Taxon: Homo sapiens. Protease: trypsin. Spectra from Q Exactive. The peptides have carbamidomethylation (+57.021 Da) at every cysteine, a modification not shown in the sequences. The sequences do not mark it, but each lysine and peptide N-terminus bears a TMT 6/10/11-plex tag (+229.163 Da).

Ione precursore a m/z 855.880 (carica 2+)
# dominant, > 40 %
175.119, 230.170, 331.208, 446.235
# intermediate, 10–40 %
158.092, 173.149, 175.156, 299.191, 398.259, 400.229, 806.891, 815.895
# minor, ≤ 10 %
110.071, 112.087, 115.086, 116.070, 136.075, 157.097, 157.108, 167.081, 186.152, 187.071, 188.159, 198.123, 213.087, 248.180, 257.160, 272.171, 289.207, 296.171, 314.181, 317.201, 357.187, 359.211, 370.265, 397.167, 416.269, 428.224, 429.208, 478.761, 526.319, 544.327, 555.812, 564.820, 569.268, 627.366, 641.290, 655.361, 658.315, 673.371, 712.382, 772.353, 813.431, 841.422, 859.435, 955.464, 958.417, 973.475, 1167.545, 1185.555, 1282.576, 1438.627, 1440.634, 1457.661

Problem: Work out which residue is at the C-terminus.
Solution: Arginine, symbol R.

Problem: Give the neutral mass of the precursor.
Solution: It comes to 1709.745 Da, via (m/z − 1.00728) × 2.

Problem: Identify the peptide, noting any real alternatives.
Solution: S[Phospho]VQEGENPDDGVR - confident

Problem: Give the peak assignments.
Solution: 331.208 -> y3, 230.170 -> whole tag, 175.119 -> y1, 446.235 -> y4, 158.092 -> y1-NH3, 398.259 -> b2-H3PO4, 806.891 -> prec-H3PO4++, 428.224 -> y4-H2O, 429.208 -> y4-NH3, 112.087 -> R-NH3 immonium, 955.464 -> b7-H3PO4, 958.417 -> y9, 397.167 -> b1, 314.181 -> y3-NH3, 841.422 -> b6-H3PO4, 658.315 -> y6, 526.319 -> b3-H3PO4, 1167.545 -> b9-H3PO4, 772.353 -> y7, 655.361 -> b4-H3PO4, 157.108 -> y1-H2O, 1282.576 -> b10-H3PO4, 257.160 -> y2-NH3, 641.290 -> y6-NH3, 213.087 -> PD internal, 157.097 -> GV internal, 187.071 -> EG internal, 712.382 -> b5-H3PO4

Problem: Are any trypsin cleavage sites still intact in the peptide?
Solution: None present.

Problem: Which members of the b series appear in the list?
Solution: b1.

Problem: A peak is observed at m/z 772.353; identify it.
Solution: Ion: y7. m/z: 772.353. Corresponds to the last 7 residues (NPDDGVR), charge 1+.

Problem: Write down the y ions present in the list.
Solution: y1, y3, y4, y6, y7 and y9.